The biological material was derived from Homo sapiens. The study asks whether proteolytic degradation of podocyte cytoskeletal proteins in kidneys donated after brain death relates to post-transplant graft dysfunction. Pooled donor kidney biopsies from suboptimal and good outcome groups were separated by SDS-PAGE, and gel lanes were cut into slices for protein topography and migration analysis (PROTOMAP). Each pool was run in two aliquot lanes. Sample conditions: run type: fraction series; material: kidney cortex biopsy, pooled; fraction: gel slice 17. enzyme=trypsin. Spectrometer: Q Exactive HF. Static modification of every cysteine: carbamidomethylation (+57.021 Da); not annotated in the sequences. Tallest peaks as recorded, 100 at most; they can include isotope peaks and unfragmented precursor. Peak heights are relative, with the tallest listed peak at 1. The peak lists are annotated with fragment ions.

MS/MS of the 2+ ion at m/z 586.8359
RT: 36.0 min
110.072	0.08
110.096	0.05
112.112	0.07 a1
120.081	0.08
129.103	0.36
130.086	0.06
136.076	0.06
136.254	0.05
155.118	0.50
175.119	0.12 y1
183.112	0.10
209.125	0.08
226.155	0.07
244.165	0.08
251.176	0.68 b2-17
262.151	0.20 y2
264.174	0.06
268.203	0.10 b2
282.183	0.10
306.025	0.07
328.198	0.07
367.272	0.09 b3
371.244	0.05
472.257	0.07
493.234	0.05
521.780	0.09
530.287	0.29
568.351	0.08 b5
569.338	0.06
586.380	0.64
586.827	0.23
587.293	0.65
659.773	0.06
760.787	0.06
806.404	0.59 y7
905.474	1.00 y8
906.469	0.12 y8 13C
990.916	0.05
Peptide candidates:
#1 (+26)-IKVSNTLESR (prob. 85%)
Calculated mass: 1171.6561 Da
Precursor mass error: +1.0 ppm
Bonds covered: 5 of 9
Neutral mass: 1171.657 Da
Stretches of unproven order: I1-K2, S4-N5, T6-E8